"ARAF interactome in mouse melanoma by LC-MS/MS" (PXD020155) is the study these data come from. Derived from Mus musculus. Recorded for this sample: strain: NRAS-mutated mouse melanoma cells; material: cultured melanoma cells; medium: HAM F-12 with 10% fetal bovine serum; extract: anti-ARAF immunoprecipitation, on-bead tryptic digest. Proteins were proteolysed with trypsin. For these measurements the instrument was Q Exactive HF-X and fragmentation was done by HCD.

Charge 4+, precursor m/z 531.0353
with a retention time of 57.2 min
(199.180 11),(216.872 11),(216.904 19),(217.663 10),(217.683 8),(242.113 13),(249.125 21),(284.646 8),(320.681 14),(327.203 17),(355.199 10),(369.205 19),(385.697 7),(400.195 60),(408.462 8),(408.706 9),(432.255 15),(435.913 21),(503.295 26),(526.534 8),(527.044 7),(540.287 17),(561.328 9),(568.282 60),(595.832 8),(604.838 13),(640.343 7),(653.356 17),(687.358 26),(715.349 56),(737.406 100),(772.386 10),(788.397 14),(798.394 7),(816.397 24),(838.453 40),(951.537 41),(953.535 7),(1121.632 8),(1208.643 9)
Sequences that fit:
* RDQPAFTPSGILTPHALGSR [99%]
Modifications: none | Calculated monoisotopic mass: 2120.1127 Da | Backbone bonds with an ion: 13 of 19 | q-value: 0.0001 | Source protein: 5'-3' exoribonuclease 2 (Xrn2, Q9DBR1) | Position in protein: 427-446 | Species: Mus musculus | Neutral mass: 2120.112 Da
Fragment ions: 432.255: y4+; 503.295: y5+ +A; 640.343: y6+ +H; 320.681: y6++; 737.406: y7+ +P; 369.205: y7++; 838.453: y8+ +T; 951.537: y9+ +L; 1121.632: y11+ +GI; 561.328: y11++; 604.838: y12++ +S; 653.356: y13++ +P; 435.913: y13+++; 400.195: b3+ +RDQ; 249.125: b4++ +P; 568.282: b5+ +A; 284.646: b5++; 715.349: b6+ +F; 816.397: b7+ +T; 408.706: b7++; 540.287: b15+++; 595.832: y12-H2O++; 798.394: b7-H2O+; 687.358: a6+; 526.534: p-H2O++++; 242.113: internal PSG; 355.199: internal PSGI